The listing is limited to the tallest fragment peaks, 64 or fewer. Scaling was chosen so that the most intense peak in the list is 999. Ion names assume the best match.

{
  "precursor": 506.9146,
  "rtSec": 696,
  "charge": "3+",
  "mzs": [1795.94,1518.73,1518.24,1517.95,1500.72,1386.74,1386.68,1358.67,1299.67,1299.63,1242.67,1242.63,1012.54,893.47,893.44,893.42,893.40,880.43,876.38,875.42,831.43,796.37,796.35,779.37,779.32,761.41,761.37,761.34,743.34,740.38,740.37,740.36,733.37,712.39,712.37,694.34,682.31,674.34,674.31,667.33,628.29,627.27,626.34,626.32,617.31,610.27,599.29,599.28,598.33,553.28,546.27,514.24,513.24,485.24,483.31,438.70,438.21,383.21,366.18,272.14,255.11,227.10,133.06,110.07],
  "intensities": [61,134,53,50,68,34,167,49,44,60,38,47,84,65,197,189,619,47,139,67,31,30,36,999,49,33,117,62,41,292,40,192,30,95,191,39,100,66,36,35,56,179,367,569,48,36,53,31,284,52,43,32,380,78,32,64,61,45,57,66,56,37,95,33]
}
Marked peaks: y1 +N (133.06); y6 (667.33); y7 +E (796.37); y8 +P (893.42); b2 +DR (272.14); b5 +PSG (513.24); b6 +I (626.32); b11 (1242.63); b12 +G (1299.63); b13 +S (1386.68); y7-NH3 (779.32); y8-H2O (875.42); y8-NH3 (876.38); y8-NH3++ (438.70); b2-NH3 (255.11); b4-H2O (438.21); a5 (485.24); a6 (598.33); a13 (1358.67); parent (1518.73); internal PER (383.21); internal PERFS (617.31); internal PERFSG (674.34)
Top hit: DRPSGIPERFSGSN 99%
Chemical formula: C63H99N21O23; Mass error: -0.2 ppm; Intensity explained: 37%; Bond coverage: 8 of 13; Species: Homo sapiens; Stretches of unproven order: D1-R2, P3-G5, R9-S11

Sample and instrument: Species: Homo sapiens. Sample conditions: run type: fraction series; strain: IHW09072; material: HLA-homozygous B lymphoblastoid cells; medium: RPMI with 15% fetal bovine serum and sodium pyruvate; extract: HLA-DQ-bound peptides (SPVL3 antibody affinity eluate); fraction: RP-HPLC fraction 18. The peptides under study were measured in the absence of a protease digestion step. Instrument for these spectra: TripleTOF 5600.